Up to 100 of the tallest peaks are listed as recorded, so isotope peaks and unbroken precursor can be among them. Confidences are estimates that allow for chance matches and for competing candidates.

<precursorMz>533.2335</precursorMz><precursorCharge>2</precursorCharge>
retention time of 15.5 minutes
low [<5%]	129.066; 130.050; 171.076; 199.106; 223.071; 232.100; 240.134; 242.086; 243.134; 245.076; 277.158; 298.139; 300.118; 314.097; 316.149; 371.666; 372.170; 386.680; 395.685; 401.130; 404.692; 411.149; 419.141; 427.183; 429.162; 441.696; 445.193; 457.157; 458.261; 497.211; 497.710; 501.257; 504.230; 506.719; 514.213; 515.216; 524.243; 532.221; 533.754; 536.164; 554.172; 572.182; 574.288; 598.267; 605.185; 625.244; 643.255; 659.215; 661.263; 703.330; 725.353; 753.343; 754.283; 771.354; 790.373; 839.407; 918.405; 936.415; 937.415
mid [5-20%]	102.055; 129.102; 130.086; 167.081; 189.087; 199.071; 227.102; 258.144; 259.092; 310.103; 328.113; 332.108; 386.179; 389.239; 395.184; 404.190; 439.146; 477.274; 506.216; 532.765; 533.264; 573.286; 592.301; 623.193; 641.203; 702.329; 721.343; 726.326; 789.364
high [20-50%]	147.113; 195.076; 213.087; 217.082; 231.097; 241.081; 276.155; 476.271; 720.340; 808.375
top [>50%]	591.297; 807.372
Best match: EESEDSLEK, probability 0.99
Calculated mass: 1064.4510 Da
Precursor error: +1.4 ppm
Backbone bonds with an ion: 8 of 8
Precursor neutral mass: 1064.452 Da
Order taken from the database: none
Peak identities: [(147.113, "y1 +K"), (276.155, "y2 +E"), (389.239, "y3 +L"), (476.271, "y4 +S"), (591.297, "y5 +D"), (720.340, "y6 +E"), (807.372, "y7 +S"), (404.190, "y7(2+)"), (936.415, "y8 +E"), (259.092, "b2 +EE"), (129.102, "y1-18"), (130.086, "y1-17"), (258.144, "y2-18"), (458.261, "y4-18"), (573.286, "y5-18"), (702.329, "y6-18"), (789.364, "y7-18"), (395.184, "y7-18(2+)"), (918.405, "y8-18"), (241.081, "b2-18"), (328.113, "b3-18"), (457.157, "b4-18"), (572.182, "b5-18"), (659.215, "b6-18"), (102.055, "a1"), (231.097, "a2"), (189.087, "internal-ES-28"), (199.071, "internal-ES-18"), (217.082, "internal-ES"), (243.134, "internal-LE"), (245.076, "internal-ED"), (298.139, "internal-DSL-18"), (314.097, "internal-SED-18"), (316.149, "internal-DSL"), (332.108, "internal-SED"), (419.141, "internal-SEDS"), (445.193, "internal-EDSL"), (232.100, "a2 iso1"), (242.086, "b2-18 iso1"), (277.158, "y2 iso1"), (395.685, "y7-18(2+) iso1"), (404.692, "y7(2+) iso1"), (477.274, "y4 iso1"), (574.288, "y5-18 iso1"), (592.301, "y5 iso1"), (703.330, "y6-18 iso1"), (721.343, "y6 iso1"), (790.373, "y7-18 iso1"), (808.375, "y7 iso1"), (937.415, "y8 iso1")]

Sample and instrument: Experimental condition: run type: standard; material: synthetic tryptic peptide pool. These are HCD spectra acquired on Orbitrap Fusion ETD. These are synthetic peptides, not a digest.